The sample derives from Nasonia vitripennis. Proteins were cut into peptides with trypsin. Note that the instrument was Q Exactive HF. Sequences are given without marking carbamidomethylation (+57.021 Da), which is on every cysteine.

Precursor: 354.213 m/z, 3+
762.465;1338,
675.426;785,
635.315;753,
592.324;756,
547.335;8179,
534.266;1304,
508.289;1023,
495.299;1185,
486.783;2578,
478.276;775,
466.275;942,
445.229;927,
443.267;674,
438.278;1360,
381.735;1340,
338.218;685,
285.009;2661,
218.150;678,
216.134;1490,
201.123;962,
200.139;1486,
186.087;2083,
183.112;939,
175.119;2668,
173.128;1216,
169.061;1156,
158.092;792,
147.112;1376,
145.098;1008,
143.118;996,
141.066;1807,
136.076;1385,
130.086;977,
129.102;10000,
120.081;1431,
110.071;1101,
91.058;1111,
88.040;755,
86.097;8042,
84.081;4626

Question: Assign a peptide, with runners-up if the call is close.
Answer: ANLSKPFKR
Match probability: 0.99
Alternative assignments: -

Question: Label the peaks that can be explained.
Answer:
m/z 547.335: y_4
m/z 86.097: immonium L/I
m/z 84.081: immonium K-NH3
m/z 175.119: y_1
m/z 486.783: y_8-NH3++
m/z 186.087: b_2
m/z 216.134: internal SK
m/z 120.081: immonium F
m/z 438.278: y_7++
m/z 381.735: y_6++
m/z 762.465: y_6
m/z 173.128: internal LS-CO
m/z 495.299: y_8++
m/z 169.061: b_2-NH3
m/z 201.123: internal LS
m/z 183.112: internal LS-H2O
m/z 158.092: a_2
m/z 675.426: y_5
m/z 338.218: y_5++

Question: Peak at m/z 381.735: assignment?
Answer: At m/z 381.735: y_6++, corresponding to the last 6 residues (SKPFKR), charge 2+.

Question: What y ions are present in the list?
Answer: y1, y4, y5, y6, y7 and y8.

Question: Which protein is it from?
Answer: CCHC-type domain-containing protein (A0A7M7Q1B0), residues 302 to 310.

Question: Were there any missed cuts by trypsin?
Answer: 1 missed, following K8.